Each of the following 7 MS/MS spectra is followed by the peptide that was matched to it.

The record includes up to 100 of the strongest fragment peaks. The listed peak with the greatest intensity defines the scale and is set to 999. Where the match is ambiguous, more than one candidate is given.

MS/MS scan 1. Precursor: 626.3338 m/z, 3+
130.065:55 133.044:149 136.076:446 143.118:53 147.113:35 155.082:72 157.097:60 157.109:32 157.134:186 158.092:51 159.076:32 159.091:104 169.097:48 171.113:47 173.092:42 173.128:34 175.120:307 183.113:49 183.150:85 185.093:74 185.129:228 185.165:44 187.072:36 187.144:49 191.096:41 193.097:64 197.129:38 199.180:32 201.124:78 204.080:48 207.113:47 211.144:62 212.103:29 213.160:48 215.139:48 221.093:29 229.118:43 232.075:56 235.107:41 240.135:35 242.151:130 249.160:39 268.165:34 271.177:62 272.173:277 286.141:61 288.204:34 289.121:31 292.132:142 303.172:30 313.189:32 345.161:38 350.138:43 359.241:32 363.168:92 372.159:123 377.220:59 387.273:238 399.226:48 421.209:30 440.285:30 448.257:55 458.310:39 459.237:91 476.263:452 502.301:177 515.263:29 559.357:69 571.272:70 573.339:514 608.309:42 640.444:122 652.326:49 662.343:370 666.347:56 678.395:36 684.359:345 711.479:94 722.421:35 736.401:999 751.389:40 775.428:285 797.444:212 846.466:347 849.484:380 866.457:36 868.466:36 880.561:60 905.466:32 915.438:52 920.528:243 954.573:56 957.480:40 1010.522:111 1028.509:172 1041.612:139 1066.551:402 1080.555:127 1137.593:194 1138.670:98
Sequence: SPKEEILC(+57.02)ALYADVLR, firm
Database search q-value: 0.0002; Measured neutral mass: 1875.980 Da
Peaks accounted for: C(cam) immonium at 133.044 | Y immonium at 136.076 | b3++ at 157.097 | y1-H2O at 157.109 | int(AL-CO) at 157.134 | y1-NH3 at 158.092 | int(AD-CO) at 159.076 | y1 at 175.120 | b2 at 185.093 | int(AL) at 185.129 | int(VL-CO) at 185.165 | int(AD) at 187.072 | int(C(+57.02)A-CO) at 204.080 | int(YA-CO) at 207.113 | int(VL) at 213.160 | int(C(+57.02)A) at 232.075 | int(YA) at 235.107 | y2-NH3 at 271.177 | b5++ at 286.141 | y2 at 288.204 | b3 at 313.189 | int(LC(+57.02)A) at 345.161 | int(YAD) at 350.138 | y3 at 387.273 | b7++ at 399.226 | y4 at 502.301 | b5 at 571.272 | y5 at 573.339 | b6-H2O at 666.347 | b6 at 684.359 | y6 at 736.401 | b7 at 797.444 | y7 at 849.484 | y8 at 920.528 | b8 at 957.480 | b9 at 1028.509 | y9 at 1080.555

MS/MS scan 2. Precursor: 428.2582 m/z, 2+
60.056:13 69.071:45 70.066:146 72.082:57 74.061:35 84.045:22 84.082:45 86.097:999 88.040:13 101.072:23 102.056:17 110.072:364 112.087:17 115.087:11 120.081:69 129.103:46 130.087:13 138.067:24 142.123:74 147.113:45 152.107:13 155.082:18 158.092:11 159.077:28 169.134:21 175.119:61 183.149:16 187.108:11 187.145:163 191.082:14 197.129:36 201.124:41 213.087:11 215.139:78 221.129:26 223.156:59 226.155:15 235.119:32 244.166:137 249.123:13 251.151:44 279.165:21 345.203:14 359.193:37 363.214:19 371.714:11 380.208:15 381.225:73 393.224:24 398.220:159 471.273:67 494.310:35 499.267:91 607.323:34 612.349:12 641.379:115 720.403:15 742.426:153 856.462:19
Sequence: ITFLHPK, firm
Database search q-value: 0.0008; Measured neutral mass: 854.502 Da
Peaks accounted for: P immonium at 70.066 | T immonium at 74.061 | K-NH3 immonium at 84.082 | L/I immonium at 86.097 | H immonium at 110.072 | F immonium at 120.081 | y1-H2O at 129.103 | y1-NH3 at 130.087 | y1 at 147.113 | a2 at 187.145 | b2-H2O at 197.129 | b2 at 215.139 | int(TF-CO) at 221.129 | int(LH-CO) at 223.156 | y2-H2O at 226.155 | int(HP) at 235.119 | y2 at 244.166 | int(TF) at 249.123 | int(LH) at 251.151 | y3-H2O at 363.214 | y6++ at 371.714 | y3 at 381.225 | int(FLH) at 398.220 | y4 at 494.310 | int(TFLH) at 499.267 | b5 at 612.349 | y5 at 641.379 | y6 at 742.426

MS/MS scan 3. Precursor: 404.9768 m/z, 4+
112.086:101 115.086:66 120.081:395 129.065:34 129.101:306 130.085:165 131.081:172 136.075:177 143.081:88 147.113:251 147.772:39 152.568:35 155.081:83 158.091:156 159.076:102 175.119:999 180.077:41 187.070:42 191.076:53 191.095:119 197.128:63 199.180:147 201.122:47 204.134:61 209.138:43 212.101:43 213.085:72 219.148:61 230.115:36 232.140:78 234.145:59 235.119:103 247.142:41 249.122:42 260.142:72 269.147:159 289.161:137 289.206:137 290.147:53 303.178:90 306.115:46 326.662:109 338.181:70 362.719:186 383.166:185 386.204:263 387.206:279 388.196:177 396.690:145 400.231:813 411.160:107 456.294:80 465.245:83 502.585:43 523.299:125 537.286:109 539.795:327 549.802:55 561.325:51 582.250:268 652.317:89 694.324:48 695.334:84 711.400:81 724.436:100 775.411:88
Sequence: SAAQTLRATGLTRDR, good
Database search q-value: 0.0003; Measured neutral mass: 1615.878 Da
Peaks accounted for: R-NH3 immonium at 112.086 | a2 at 131.081 | y1-NH3 at 158.091 | b2 at 159.076 | y1 at 175.119 | b3-H2O at 212.101 | b3 at 230.115 | y2 at 290.147 | y9++ at 523.299

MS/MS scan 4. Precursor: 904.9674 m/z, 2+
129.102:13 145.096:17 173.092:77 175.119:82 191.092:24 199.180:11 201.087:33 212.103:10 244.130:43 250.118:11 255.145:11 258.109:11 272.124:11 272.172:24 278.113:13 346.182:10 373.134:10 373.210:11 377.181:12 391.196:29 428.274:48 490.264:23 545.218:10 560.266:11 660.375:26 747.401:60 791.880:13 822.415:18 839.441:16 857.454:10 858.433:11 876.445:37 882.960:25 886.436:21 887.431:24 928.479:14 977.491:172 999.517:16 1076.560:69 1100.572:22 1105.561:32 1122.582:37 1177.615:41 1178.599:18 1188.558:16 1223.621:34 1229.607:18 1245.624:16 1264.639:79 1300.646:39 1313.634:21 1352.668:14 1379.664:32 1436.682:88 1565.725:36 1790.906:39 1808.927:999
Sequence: LLTEETPWPQADRPR, good
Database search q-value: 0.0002; Measured neutral mass: 1807.920 Da
Peaks accounted for: y1 at 175.119 | a2 at 199.180 | y2-NH3 at 255.145 | y2 at 272.172 | y3 at 428.274 | y13++ at 791.880 | y7-NH3 at 822.415 | y7 at 839.441 | y9-NH3 at 1105.561 | y9 at 1122.582 | y10 at 1223.621 | y11 at 1352.668 | y13-NH3 at 1565.725 | parent at 1808.927

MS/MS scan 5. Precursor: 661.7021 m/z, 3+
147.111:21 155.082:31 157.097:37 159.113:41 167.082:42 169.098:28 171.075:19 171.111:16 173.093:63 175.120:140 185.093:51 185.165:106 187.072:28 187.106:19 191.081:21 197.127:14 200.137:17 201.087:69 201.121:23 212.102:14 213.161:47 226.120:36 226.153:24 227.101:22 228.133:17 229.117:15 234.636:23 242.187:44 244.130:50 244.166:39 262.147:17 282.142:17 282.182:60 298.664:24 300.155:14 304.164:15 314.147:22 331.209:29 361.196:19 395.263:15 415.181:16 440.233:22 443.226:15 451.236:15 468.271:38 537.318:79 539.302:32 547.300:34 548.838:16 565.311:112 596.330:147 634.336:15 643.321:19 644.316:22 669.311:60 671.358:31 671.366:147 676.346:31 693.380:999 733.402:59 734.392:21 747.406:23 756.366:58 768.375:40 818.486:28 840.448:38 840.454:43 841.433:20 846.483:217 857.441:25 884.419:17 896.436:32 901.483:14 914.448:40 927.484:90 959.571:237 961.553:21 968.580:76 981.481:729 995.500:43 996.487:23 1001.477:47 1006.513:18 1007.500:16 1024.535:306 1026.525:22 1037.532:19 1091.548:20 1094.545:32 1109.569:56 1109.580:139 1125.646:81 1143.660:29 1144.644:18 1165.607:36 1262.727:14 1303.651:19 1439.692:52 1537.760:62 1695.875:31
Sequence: IVNTHPALLPSFPGAHGVR, firm
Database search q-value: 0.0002; Measured neutral mass: 1982.084 Da
Peaks accounted for: int(PG) at 155.082 | int(GV) at 157.097 | int(PS-H2O) at 167.082 | int(PA) at 169.098 | y1 at 175.120 | int(PS) at 185.093 | a2 at 185.165 | b2 at 213.161 | int(PGA) at 226.120 | y4++ at 234.636 | int(PAL) at 282.182 | y6++ at 298.664 | y3 at 331.209 | y4-NH3 at 451.236 | y4 at 468.271 | a5 at 537.318 | y5 at 539.302 | b5-H2O at 547.300 | b5 at 565.311 | y6 at 596.330 | y7-NH3 at 676.346 | y7 at 693.380 | b7 at 733.402 | a8 at 818.486 | y8 at 840.448 | b8 at 846.483 | y9 at 927.484 | b9 at 959.571 | y10-H2O at 1006.513 | y10-NH3 at 1007.500 | y10 at 1024.535 | b11-H2O at 1125.646 | b11 at 1143.660

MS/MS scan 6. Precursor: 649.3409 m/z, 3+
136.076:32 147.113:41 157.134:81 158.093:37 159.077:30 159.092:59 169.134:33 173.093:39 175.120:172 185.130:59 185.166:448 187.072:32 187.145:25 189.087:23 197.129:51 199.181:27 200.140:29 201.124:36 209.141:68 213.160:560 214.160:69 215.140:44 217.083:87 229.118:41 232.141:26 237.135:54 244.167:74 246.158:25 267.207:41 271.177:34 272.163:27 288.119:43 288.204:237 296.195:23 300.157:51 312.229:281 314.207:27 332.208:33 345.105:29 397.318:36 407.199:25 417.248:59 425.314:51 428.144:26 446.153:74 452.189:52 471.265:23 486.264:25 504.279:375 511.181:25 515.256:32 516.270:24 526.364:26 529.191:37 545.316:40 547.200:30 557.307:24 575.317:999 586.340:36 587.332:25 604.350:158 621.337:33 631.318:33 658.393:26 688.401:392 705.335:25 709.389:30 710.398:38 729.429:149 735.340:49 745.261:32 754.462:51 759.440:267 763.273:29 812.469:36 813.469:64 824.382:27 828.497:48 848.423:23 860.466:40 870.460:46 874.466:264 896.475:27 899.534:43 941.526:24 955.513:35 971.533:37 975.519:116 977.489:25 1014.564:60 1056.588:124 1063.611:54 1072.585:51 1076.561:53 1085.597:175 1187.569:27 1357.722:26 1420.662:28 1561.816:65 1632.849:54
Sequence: VLVITDGGDTTDAIASELR, firm
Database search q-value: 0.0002; Measured neutral mass: 1945.001 Da
Peaks accounted for: int(AI-CO) at 157.134 | y1-NH3 at 158.093 | int(AS) at 159.077 | y1 at 175.120 | int(AI) at 185.130 | a2 at 185.166 | int(DA) at 187.072 | int(IT-CO) at 187.145 | int(TD-CO) at 189.087 | int(IT-H2O) at 197.129 | b2 at 213.160 | int(IT) at 215.140 | int(TD) at 217.083 | y2-NH3 at 271.177 | int(IAS) at 272.163 | int(TDA) at 288.119 | y2 at 288.204 | int(DAI) at 300.157 | b3 at 312.229 | int(VIT) at 314.207 | int(DGGD) at 345.105 | a4 at 397.318 | y3 at 417.248 | b4 at 425.314 | y4-H2O at 486.264 | y4 at 504.279 | b5 at 526.364 | y5-H2O at 557.307 | y5 at 575.317 | y6 at 688.401 | y7 at 759.440 | b9 at 870.460 | y8 at 874.466 | y9 at 975.519 | y10 at 1076.561 | y14 at 1420.662

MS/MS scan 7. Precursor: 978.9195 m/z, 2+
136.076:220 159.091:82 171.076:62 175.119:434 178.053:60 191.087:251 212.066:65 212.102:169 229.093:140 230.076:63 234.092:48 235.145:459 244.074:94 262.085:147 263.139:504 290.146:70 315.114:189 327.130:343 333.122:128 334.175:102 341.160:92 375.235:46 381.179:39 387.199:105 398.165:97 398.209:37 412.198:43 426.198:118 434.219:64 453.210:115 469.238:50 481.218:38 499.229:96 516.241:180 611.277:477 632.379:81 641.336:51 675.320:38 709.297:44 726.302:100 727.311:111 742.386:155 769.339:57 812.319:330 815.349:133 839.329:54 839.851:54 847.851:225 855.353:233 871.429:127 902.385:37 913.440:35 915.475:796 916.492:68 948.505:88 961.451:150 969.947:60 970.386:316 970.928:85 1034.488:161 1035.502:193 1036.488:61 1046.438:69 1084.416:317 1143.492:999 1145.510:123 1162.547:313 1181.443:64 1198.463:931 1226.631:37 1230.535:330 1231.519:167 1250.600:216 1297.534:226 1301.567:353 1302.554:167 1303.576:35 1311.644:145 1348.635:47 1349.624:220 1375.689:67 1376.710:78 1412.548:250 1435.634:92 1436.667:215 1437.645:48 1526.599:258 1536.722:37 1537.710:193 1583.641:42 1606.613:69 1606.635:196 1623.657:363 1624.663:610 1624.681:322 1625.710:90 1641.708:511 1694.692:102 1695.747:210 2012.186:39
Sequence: NNSPGWASPGSSPSDEPDR, firm
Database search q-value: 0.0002; Measured neutral mass: 1955.824 Da
Peaks accounted for: W immonium at 159.091 | y1 at 175.119 | b2-NH3 at 212.066 | b2 at 229.093 | y2 at 290.146 | int(PGW) at 341.160 | y3 at 387.199 | int(PGWA) at 412.198 | int(PGSSP) at 426.198 | int(PGWAS) at 499.229 | y4 at 516.241 | b7 at 727.311 | y7 at 815.349 | y8 at 902.385 | y10 at 1046.438 | y11 at 1143.492 | y12 at 1230.535 | y13 at 1301.567 | y16-NH3 at 1624.681 | y16 at 1641.708

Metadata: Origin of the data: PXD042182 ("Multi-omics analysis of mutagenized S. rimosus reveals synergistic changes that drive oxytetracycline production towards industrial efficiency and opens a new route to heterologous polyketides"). Species sampled: Streptomyces rimosus subsp. rimosus. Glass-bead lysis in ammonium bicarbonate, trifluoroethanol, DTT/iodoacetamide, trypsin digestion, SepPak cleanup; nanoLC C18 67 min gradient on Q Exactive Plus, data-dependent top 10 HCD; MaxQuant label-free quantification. Protease used: trypsin. Fragment peaks have been charge-reduced to 1+ wherever their charge could be determined.